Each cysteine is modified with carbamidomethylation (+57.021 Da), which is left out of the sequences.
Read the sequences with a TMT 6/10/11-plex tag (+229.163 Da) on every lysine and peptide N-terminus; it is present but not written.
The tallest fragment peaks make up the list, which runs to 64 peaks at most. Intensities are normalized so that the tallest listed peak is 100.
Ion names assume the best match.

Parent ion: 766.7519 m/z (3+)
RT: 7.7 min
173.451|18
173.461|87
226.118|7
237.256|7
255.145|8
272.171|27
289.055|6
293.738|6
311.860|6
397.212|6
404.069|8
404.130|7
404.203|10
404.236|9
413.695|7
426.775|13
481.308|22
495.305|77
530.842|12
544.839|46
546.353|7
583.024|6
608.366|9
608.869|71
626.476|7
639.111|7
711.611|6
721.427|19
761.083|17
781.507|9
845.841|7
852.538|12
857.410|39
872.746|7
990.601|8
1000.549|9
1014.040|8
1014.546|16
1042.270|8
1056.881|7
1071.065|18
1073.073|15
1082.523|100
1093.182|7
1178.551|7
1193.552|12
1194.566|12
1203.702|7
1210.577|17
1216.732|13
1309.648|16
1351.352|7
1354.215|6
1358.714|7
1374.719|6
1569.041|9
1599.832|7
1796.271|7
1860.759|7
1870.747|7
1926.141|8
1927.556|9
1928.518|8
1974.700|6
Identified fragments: 1082.523 [y_10], 495.305 [b_5 2+], 608.869 [b_7 2+], 544.839 [b_6 2+], 857.410 [y_8], 272.171 [y_2], 721.427 [b_9 2+], 761.083 [p-NH3 3+], 1210.577 [y_11], 1309.648 [y_12], 1014.546 [b_15 2+ M+1], 426.775 [b_4 2+], 1216.732 [b_7], 852.538 [b_4], 1193.552 [y_11-NH3], 781.507 [b_3], 1014.040 [b_15 2+], 255.145 [y_2-NH3], 226.118 [int QP]
Call: KGHAHVQPQPSGSQEPR
Confidence in the match: fairly high, 90%
Modifications: only the fixed ones
Calculated monoisotopic mass: 2297.2395 Da
Error: -2.4 ppm
Cleavages seen: 7 of 16
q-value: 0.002
Organism: Homo sapiens
Neutral mass: 2297.234 Da

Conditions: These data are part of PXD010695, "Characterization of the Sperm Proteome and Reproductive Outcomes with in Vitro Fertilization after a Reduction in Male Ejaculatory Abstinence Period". Organism(s): Homo sapiens. The sample: material: sperm from semen; clinical group: normal. Digestion enzyme: trypsin. The instrument was Orbitrap Fusion, and the fragmentation method was HCD.